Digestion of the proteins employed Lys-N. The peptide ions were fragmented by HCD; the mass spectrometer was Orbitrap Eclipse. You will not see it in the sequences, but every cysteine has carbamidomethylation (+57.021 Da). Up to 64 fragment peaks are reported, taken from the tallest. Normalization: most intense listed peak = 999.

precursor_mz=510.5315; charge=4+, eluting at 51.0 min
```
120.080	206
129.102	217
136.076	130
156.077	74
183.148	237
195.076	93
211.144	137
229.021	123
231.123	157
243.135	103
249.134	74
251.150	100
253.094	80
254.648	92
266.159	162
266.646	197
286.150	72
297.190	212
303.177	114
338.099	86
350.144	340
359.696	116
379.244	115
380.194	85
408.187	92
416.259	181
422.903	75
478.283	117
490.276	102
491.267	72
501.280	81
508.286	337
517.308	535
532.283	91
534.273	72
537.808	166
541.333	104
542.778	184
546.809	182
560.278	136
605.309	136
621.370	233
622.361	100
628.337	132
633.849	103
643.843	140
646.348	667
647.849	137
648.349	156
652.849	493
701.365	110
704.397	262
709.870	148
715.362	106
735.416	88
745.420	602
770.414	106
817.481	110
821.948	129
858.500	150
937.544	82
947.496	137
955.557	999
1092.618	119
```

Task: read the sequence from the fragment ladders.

The precursor ion at m/z 510.5315 carries charge 4+, so its neutral mass is 2038.097 Da.

Series: y; read from: C-terminus; start: water plus a proton (19.018):
y2 303.177: +284.159 = possibly Q + R (order not shown)
y3 416.259: +113.082 = L/I
y4 517.308: +101.049 = T
y5 646.348: +129.040 = E
y6 745.420: +99.072 = V
y7 858.500: +113.080 = L/I
y8 955.557: +97.057 = P
y9 1092.618: +137.061 = H
How far from the last y ion to MH+? 946.49 = an unassigned stretch

b series, reading in from the N-terminus, initial value a proton (1.007):
b2 266.159: +265.152 = possibly H + K (order not shown)
b3 379.244: +113.085 = L/I
b4 508.286: +129.042 = E
b5 621.370: +113.084 = L/I
b6 735.416: +114.046 = N
b8 947.496: +212.080 = possibly D + P (order not shown)

What the steps support is [265.152 Da]LELN[212.080 Da]HPLVETL[284.159 Da]; they leave the rest open. Mass does not tell L from I, so L stands for either.

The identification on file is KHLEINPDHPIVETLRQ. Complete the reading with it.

KH accounts for the 265.152 gap (calc. 265.154).
PD accounts for the 212.080 gap (calc. 212.080).
RQ accounts for the 284.159 gap (calc. 284.160).
Total: 2038.096 Da calculated, 2038.097 Da from the precursor.

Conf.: almost certain
Annotation: [(303.177, "y(2)+"), (416.259, "y(3)+"), (517.308, "y(4)+"), (646.348, "y(5)+"), (745.420, "y(6)+"), (858.500, "y(7)+"), (955.557, "y(8)+"), (478.283, "y(8)++"), (1092.618, "y(9)+"), (546.809, "y(9)++"), (652.849, "y(11)++"), (709.870, "y(12)++"), (266.159, "b(2)+"), (379.244, "b(3)+"), (508.286, "b(4)+"), (254.648, "b(4)++"), (621.370, "b(5)+"), (735.416, "b(6)+"), (947.496, "b(8)+"), (542.778, "b(9)++"), (647.849, "b(11)++"), (286.150, "y(2)-NH3+"), (628.337, "y(5)-H2O+"), (937.544, "y(8)-H2O+"), (537.808, "y(9)-H2O++"), (643.843, "y(11)-H2O++"), (701.365, "y(12)-NH3++"), (249.134, "b(2)-NH3+"), (490.276, "b(4)-H2O+"), (491.267, "b(4)-NH3+"), (359.696, "b(6)-NH3++"), (534.273, "b(9)-NH3++"), (183.148, "int PI-CO"), (211.144, "int PI"), (243.135, "int LE"), (251.150, "int HL"), (253.094, "int DH"), (350.144, "int PDH"), (380.194, "int HLE"), (560.278, "int PDHPI"), (648.349, "b(11)++ M+1")]